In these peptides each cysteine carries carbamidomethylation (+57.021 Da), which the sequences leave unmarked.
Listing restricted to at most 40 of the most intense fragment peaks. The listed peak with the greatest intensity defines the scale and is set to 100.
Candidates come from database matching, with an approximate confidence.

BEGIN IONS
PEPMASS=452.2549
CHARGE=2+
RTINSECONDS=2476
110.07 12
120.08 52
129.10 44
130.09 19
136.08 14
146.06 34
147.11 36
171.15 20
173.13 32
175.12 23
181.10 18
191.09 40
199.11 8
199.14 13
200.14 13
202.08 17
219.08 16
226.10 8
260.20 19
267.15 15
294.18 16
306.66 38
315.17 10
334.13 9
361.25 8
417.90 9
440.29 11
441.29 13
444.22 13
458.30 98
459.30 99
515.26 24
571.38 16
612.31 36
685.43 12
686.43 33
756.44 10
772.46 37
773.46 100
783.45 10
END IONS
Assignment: MSNIPTIK
Reliability: confident, 99%
Next best: none
PTMs: none; Formula: C39H70N10O12S; Precursor mass error: +6.3 ppm; Backbone bonds with an ion: 7 of 7; Source protein: Glutathione S-transferase (LOC110090242, A0A6J0VFL9); Residues: 188-195; Taxon: Pogona vitticeps; Observed mass: 902.495 Da
Explained peaks: y1-H2O 129.10, y1-NH3 130.09, y1 147.11, a2 191.09, b2 219.08, y2 260.20, internal SNI 315.17, y3 361.25, y4-H2O 440.29, y4 458.30, y5 571.38, y6 685.43, y7 772.46

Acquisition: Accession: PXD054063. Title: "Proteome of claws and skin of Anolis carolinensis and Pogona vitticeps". The study covers Anolis carolinensis and Pogona vitticeps. The study tests whether genes linked to claws (hair keratin homologs and epidermal differentiation complex genes EDYM1 and EDCCs) are expressed as proteins in lizard claws. Claws or claw-bearing toes and skin of the green anole and bearded dragon were compared by shotgun proteomics. Sample details: material: back skin. Peptides were produced with trypsin as the protease. MS instrument: Orbitrap Exploris 480 | fragmentation: HCD.